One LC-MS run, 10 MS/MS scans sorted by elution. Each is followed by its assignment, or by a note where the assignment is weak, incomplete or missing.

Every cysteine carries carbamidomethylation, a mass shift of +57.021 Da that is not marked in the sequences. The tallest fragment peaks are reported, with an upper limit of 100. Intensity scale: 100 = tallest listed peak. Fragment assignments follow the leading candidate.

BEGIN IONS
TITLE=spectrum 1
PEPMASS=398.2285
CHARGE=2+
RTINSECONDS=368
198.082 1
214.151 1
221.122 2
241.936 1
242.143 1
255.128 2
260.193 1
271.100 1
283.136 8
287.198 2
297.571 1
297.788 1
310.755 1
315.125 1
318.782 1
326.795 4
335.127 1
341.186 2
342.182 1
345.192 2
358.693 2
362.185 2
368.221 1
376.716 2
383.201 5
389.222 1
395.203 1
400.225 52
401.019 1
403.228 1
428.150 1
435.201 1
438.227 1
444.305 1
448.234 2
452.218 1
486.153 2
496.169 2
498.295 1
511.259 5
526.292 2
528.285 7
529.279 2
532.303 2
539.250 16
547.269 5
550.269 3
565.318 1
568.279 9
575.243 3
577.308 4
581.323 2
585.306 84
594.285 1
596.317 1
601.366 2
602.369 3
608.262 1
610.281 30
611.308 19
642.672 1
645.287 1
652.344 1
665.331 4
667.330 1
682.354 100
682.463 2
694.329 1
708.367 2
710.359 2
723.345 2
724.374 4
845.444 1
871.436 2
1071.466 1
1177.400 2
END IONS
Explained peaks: 400.225 (y4), 528.285 (y5), 585.306 (y6), 682.354 (y7), 383.201 (y4-NH3), 511.259 (y5-NH3), 568.279 (y6-NH3), 665.331 (y7-NH3), 389.222 (parent-H2O++)
Proposed peptide: LPGQPAGR
How sure: 0.75

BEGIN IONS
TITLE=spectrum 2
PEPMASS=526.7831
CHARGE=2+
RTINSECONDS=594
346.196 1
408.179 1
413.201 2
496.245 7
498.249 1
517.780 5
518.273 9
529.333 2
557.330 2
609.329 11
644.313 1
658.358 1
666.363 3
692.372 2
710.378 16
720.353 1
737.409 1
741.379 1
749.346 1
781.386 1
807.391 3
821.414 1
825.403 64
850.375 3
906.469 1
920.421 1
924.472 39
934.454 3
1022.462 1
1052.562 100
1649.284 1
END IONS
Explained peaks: 496.245 (y4), 609.329 (y5), 710.378 (y6), 825.403 (y7), 413.201 (y7++), 924.472 (y8), 557.330 (b5), 692.372 (y6-H2O), 807.391 (y7-H2O), 906.469 (y8-H2O), 529.333 (a5), 517.780 (parent-H2O++), 518.273 (parent-NH3++), 1052.562 (parent)
Proposed peptide: KVDTITYGR
How sure: 0.95

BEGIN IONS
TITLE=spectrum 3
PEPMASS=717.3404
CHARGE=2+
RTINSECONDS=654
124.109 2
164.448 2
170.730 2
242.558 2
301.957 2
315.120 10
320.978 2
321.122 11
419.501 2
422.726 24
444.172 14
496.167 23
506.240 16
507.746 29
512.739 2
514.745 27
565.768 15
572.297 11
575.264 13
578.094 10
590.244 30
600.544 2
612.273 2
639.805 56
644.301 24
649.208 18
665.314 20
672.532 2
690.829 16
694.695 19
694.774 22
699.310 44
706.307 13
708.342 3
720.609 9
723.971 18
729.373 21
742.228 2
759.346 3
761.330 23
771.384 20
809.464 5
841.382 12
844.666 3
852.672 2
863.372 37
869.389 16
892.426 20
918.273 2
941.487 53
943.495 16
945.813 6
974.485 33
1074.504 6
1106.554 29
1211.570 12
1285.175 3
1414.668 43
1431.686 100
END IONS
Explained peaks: nothing assigned
Proposed peptide: unknown

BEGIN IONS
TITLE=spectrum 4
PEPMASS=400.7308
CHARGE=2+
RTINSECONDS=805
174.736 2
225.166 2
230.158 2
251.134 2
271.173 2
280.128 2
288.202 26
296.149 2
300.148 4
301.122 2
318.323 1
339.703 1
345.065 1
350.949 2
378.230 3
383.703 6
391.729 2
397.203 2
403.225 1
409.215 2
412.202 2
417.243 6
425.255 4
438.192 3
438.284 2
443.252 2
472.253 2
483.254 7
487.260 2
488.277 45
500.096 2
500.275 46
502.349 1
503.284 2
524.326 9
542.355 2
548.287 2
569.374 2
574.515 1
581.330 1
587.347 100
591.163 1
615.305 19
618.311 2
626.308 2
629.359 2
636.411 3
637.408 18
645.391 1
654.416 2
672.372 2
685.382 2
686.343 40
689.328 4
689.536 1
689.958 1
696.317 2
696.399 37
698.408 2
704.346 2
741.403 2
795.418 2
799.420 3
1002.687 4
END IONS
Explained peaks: 288.202 (y2), 417.243 (y3), 488.277 (y4), 587.347 (y5), 271.173 (y2-NH3), 391.729 (parent-H2O++)
Proposed peptide: NVVAEIR
How sure: 0.45

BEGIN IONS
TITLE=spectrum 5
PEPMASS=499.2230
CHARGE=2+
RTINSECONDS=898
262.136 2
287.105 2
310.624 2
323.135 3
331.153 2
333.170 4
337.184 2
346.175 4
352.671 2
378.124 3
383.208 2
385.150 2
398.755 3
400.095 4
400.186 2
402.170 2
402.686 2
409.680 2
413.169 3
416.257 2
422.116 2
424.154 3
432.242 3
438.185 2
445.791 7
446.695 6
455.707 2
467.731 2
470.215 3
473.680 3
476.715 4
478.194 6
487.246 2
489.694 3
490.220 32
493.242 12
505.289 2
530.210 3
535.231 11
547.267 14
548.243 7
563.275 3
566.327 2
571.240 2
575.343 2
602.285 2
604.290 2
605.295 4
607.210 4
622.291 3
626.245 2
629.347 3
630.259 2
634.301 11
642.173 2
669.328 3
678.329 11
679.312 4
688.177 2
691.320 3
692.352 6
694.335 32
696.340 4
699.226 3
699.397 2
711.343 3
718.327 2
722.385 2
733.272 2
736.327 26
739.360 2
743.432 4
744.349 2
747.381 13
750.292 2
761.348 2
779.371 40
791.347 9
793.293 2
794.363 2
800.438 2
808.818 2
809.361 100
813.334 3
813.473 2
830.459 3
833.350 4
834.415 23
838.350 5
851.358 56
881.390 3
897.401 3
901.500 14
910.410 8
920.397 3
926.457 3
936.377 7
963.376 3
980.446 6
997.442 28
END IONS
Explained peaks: nothing assigned
Proposed peptide: no peptide assigned

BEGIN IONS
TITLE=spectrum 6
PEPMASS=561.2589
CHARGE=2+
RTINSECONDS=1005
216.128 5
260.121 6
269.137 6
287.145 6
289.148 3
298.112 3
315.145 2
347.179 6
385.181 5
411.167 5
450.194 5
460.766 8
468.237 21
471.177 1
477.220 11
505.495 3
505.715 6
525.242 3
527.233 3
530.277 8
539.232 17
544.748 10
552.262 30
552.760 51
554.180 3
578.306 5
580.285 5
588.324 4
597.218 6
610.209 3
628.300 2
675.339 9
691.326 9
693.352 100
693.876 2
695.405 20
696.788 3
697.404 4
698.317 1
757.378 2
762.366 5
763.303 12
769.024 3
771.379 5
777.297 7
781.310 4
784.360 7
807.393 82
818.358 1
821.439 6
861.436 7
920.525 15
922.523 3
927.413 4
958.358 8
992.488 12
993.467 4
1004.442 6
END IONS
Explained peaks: 468.237 (y4), 693.352 (y6), 347.179 (y6++), 807.393 (y7), 993.467 (y8), 315.145 (b2), 675.339 (y6-H2O), 298.112 (b2-NH3), 411.167 (b3-H2O), 287.145 (a2), 552.262 (parent-H2O++), 552.760 (parent-NH3++), 450.194 (QFSS internal)
Proposed peptide: QWNPQFSSK
How sure: 0.30

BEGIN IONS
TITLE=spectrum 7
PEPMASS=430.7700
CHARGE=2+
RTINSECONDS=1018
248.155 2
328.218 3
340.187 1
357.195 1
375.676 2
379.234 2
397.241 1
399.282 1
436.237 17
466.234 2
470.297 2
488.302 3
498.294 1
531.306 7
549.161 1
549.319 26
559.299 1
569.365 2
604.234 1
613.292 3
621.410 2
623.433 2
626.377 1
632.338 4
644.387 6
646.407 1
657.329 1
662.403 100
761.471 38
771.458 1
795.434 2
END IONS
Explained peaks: 436.237 (y4), 549.319 (y5), 662.403 (y6), 761.471 (y7), 531.306 (y5-H2O), 644.387 (y6-H2O)
Proposed peptide: VVLLTSTK
How sure: 0.85

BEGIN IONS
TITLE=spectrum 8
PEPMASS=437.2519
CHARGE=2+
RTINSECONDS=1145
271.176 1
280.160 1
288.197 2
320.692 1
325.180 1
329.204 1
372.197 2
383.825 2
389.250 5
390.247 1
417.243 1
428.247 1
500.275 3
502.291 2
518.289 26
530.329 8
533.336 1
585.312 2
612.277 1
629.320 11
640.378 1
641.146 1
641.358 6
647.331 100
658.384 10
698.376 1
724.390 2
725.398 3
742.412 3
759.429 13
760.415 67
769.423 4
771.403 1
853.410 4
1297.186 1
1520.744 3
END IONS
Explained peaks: 389.250 (y3), 518.289 (y4), 647.331 (y5), 760.415 (y6), 271.176 (y2-NH3), 500.275 (y4-H2O), 629.320 (y5-H2O), 742.412 (y6-H2O), 372.197 (y6-NH3++), 428.247 (parent-H2O++)
Proposed peptide: LLEETLR
How sure: 0.90

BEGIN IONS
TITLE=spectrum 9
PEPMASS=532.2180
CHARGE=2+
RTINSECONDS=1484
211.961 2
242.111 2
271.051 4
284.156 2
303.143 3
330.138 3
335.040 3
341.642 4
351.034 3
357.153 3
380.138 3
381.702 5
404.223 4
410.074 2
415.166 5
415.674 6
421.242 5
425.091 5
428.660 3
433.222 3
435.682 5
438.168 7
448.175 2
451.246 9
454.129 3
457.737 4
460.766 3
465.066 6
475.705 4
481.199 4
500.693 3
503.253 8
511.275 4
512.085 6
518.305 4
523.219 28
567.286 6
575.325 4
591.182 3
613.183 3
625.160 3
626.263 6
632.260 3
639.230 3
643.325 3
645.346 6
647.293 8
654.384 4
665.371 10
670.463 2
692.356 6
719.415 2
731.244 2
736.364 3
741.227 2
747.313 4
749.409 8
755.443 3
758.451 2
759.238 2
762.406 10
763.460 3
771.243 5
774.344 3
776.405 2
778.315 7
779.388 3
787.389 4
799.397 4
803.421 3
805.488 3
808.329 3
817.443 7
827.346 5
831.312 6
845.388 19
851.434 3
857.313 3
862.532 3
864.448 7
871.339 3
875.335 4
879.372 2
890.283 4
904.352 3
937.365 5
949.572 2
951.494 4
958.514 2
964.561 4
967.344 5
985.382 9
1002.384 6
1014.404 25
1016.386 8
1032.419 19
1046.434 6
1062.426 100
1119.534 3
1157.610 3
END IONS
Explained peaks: nothing assigned
Proposed peptide: no peptide assigned

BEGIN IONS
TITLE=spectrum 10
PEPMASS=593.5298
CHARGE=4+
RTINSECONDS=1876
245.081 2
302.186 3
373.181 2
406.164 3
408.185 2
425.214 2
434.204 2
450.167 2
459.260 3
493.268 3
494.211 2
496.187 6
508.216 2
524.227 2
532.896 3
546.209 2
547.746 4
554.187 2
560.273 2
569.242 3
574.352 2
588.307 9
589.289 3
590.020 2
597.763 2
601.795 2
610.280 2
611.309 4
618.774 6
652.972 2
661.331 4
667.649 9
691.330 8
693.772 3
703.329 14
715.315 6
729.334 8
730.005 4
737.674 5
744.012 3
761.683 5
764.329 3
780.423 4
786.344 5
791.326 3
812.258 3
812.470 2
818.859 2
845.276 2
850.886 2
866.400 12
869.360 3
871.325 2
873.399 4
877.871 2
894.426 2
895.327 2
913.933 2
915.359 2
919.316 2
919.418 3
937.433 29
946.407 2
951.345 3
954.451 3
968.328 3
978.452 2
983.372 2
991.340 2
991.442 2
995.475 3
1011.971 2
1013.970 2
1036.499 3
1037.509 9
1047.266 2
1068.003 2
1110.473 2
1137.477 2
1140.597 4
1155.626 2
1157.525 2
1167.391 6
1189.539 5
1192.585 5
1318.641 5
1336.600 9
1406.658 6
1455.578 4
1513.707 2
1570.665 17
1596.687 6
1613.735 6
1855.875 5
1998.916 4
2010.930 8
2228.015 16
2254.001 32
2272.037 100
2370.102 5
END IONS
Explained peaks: nothing assigned
Proposed peptide: unassigned

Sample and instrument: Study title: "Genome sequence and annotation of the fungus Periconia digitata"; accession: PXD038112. Sample source (organism): Periconia digitata. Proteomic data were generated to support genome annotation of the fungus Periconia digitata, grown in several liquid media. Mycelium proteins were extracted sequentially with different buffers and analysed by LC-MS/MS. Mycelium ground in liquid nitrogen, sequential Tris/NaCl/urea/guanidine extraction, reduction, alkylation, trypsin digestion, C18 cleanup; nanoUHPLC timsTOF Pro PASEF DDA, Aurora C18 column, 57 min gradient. Experimental condition: strain: Y3 (CNCM I-4278); material: mycelium. Proteolysis was carried out with trypsin. Data were collected on timsTOF Pro.